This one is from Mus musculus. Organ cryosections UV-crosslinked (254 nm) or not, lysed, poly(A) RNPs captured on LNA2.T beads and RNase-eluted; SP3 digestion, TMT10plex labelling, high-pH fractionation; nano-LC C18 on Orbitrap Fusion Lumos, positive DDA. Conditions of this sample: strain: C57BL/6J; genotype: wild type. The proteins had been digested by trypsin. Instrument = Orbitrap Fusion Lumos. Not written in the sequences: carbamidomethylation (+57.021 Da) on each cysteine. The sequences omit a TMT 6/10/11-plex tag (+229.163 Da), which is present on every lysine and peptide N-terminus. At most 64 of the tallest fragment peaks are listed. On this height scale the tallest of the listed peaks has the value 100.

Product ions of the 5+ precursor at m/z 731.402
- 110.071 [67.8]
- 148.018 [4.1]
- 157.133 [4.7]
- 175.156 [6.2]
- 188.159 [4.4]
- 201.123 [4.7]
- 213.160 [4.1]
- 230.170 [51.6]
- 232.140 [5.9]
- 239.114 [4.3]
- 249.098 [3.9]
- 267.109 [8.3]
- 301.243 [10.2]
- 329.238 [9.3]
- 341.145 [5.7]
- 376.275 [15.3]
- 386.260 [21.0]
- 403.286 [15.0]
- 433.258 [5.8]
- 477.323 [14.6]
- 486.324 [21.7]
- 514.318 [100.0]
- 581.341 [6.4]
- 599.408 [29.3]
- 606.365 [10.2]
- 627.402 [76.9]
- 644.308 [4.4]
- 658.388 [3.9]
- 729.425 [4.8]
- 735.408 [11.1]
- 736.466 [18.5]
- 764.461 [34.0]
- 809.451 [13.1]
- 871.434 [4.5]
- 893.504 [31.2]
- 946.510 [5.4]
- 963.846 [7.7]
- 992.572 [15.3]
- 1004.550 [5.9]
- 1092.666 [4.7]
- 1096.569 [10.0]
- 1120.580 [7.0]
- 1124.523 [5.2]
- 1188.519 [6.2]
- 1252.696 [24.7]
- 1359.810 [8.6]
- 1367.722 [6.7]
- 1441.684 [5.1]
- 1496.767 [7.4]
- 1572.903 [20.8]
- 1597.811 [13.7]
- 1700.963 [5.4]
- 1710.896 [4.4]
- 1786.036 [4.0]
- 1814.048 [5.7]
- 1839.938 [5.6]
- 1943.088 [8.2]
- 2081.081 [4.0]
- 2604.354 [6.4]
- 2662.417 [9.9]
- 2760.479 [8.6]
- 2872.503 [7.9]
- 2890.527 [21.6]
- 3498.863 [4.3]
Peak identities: 376.275: y1 +K, 477.323: y2 +T, 606.365: y3 +E, 735.408: y4 +E, 1092.666: y5 +K, 1252.696: y6 +C, 1367.722: y7 +D, 1496.767: y8 +E, 1597.811: y9 +T, 1710.896: y10 +L, 1839.938: y11 +E, 2081.081: y13 +QL, 2760.479: y19, 963.846: y20+++ +E, 329.238: b1 +V, 386.260: b2 +G, 514.318: b3 +Q, 627.402: b4 +L, 764.461: b5 +H, 893.504: b6 +E, 992.572: b7 +V, 1572.903: b12, 1700.963: b13 +Q, 1814.048: b14 +L, 1943.088: b15 +E, 2872.503: y20-NH3, 301.243: a1, 486.324: a3, 599.408: a4, 736.466: a5, 213.160: internal-VL, 239.114: internal-HE-CO, 249.098: internal-HE-H2O, 267.109: internal-HE, 341.145: internal-PDQ, 110.071: H immonium, 230.170: intact tag
Assignment: VGQLHEVLVRPDQLELTEDCKEETK, very high, 99%
Theoretical neutral mass: 3651.9750 Da
Explained intensity: 79%
Cleavages seen: 20 of 24
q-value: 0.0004
Precursor neutral mass: 3651.974 Da
Residues the ladder does not order: L8-D12